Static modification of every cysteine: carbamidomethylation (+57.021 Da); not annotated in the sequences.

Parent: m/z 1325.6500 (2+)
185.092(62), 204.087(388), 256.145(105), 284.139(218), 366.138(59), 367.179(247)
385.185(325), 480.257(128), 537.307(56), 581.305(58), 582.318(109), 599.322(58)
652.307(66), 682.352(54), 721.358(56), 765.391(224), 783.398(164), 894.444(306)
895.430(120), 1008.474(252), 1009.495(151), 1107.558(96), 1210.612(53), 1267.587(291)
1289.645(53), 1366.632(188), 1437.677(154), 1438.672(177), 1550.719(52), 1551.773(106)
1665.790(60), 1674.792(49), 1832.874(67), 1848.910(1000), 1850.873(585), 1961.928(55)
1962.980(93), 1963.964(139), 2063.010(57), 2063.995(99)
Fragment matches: y4 (537.31), y7 (894.44), y8 (1008.47), y9 (1107.56), y10 (1267.59), y12 (1437.68), y16 (1848.91), b2-H2O (185.09), b7-H2O (783.40), b18-H2O (1963.96), internal PW-CO (256.15), internal PW (284.14), y12 13C (1438.67)
Leading candidate: TTTPWTLPSNLAVCVNPEMQYVK via the M+1 peak
Conf.: 60%
Could also be: TTTPWTLPSN(+0.98)LAVCVNPEMQYVK - 30%
Deamidation and a 13C precursor both add about 1 Da.
Protein: Isoleucine--tRNA ligase, cytoplasmic (IARS1, P41252); Species: Homo sapiens; Observed mass: 2649.285 Da (M+1 peak)

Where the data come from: Taxonomy: Homo sapiens. Recorded for this sample: strain: OVISE; material: cultured cells; genotype: ARID1A mutant with tet-inducible wild-type ARID1A; treatment: doxycycline (ARID1A induction); dose: 1 µg/ml; time: 96 h; medium: RPMI 1640 with 10% fetal calf serum. MS2 fragmentation method: HCD.